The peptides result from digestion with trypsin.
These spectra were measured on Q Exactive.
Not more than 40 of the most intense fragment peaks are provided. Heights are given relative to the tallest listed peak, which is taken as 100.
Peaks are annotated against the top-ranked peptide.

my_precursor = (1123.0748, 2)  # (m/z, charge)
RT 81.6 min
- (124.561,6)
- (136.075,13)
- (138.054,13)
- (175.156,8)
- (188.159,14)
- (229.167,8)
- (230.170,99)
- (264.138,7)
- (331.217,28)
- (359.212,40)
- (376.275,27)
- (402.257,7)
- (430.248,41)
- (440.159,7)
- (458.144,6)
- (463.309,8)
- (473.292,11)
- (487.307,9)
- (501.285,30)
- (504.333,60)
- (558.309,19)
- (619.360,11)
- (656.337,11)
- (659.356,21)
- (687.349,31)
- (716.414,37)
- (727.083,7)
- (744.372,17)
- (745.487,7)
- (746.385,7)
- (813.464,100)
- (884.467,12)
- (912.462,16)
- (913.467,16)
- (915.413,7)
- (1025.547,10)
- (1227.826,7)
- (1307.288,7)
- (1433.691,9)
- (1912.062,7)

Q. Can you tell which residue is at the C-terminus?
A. Lysine, symbol K.

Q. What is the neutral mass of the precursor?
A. 2244.135 Da, obtained as 2 × (m/z − 1.00728).

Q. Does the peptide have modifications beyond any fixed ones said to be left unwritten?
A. Yes. To be listed: a TMT 6/10/11-plex tag on the N-terminus and a TMT 6/10/11-plex tag on K17.

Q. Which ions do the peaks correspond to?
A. 376.28 -> y_1 +K[+229.1629] | 504.33 -> y_2 +Q | 619.36 -> y_3 +D | 716.41 -> y_4 +P | 813.46 -> y_5 +P | 359.21 -> b_1 +[+229.1629]-E | 430.25 -> b_2 +A | 501.29 -> b_3 +A | 558.31 -> b_4 +G | 687.35 -> b_5 +E | 744.37 -> b_6 +G | 912.46 -> b_8 +PA | 1025.55 -> b_9 +L | 487.31 -> y_2-NH3 | 331.22 -> a_1 | 402.26 -> a_2 | 473.29 -> a_3 | 659.36 -> a_5 | 884.47 -> a_8 | 136.08 -> Y immonium | 230.17 -> whole tag | 913.47 -> b_8 isotope

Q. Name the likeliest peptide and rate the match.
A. [+229.1629]-EAAGEGPALYEDPPDQK[+229.1629]
Match probability: 99%

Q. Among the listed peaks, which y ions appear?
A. y1, y2, y3, y4 and y5.

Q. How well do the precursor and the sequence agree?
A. By calculation the m/z is 1123.0731, which means an error of +1.5 ppm.

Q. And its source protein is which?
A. DNA repair nuclease/redox regulator APEX1 (APEX1, P27695), residues 36 to 52.

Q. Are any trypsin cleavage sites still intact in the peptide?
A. None.